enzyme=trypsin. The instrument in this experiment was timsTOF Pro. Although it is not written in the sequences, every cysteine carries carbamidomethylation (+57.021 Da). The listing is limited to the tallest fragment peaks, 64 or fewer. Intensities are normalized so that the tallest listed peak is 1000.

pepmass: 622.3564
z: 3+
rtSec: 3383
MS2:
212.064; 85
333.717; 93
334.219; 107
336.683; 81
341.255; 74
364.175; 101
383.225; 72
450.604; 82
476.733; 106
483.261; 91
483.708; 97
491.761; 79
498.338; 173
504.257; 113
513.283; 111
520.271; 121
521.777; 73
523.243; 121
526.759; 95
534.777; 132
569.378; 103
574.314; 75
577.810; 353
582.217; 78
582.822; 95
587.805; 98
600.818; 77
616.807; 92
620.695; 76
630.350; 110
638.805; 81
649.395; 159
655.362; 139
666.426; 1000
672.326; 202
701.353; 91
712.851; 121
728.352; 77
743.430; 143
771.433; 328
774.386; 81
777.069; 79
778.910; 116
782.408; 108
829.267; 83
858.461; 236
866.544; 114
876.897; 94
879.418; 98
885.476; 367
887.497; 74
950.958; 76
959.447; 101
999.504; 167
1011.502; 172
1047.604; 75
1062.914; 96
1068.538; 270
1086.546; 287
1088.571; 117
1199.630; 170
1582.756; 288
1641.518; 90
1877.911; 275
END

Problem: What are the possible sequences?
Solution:
- ERIATTVNNSLPAPILR, probability 0.99

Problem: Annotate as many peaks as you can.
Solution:
* 498.338 = y4+
* 569.378 = y5+ +A
* 666.426 = y6+ +P
* 333.717 = y6++
* 866.544 = y8+ +SL
* 336.683 = b6++
* 771.433 = b7+ +V
* 885.476 = b8+ +N
* 999.504 = b9+ +N
* 1086.546 = b10+ +S
* 1199.630 = b11+ +L
* 649.395 = y6-NH3+
* 1068.538 = b10-H2O+
* 534.777 = b10-H2O++

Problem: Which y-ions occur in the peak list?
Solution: y4, y5, y6 and y8.

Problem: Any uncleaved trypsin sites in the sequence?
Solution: Cleavage was missed after R2, for a total of 1.

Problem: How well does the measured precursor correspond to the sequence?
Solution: Referenced to the computed m/z of 622.3583, the error is -3.0 ppm.

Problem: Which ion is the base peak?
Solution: m/z 666.426 corresponds to y6+, i.e. the last 6 residues (PAPILR), charge 1+.